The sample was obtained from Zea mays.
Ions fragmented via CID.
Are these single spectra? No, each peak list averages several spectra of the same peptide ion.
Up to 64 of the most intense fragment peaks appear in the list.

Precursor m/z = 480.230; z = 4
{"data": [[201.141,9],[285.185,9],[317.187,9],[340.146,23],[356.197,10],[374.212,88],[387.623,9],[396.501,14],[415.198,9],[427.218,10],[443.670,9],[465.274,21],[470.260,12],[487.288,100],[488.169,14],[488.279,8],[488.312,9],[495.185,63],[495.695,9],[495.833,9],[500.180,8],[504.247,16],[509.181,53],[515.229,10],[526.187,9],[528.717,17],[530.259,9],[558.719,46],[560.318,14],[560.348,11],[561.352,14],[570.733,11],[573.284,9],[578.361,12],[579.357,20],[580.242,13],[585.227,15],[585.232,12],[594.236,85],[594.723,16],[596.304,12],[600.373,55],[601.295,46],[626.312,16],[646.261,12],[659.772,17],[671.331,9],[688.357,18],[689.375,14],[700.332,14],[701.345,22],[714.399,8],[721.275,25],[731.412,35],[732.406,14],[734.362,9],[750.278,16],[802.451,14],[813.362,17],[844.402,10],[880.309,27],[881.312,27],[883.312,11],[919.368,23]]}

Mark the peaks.
317.187 y3, 340.146 b3, 356.197 y4-H2O, 374.212 y4, 396.501 b11+++, 470.260 y5-NH3, 487.288 y5, 500.180 b4, 509.181 b9++, 558.719 b10++, 585.232 b11-H2O++, 594.236 b11++, 596.304 y17+++, 600.373 y6, 659.772 b12++, 701.345 y14-NH3++, 714.399 y7-NH3, 731.412 y7, 732.406 y7 isotope, 802.451 y8, 880.309 b8, 881.312 b8 isotope

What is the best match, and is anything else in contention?
MHAC[+57.0215]GHDAHVAMLLGAAR
Chance of being right: 0.99

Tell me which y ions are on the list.
y3, y4, y5, y6, y7, y8 and y17.

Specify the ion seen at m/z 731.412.
At m/z 731.412: y7, corresponding to the last 7 residues (MLLGAAR), charge 1+.

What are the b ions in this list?
b3, b4, b8, b9, b10, b11 and b12.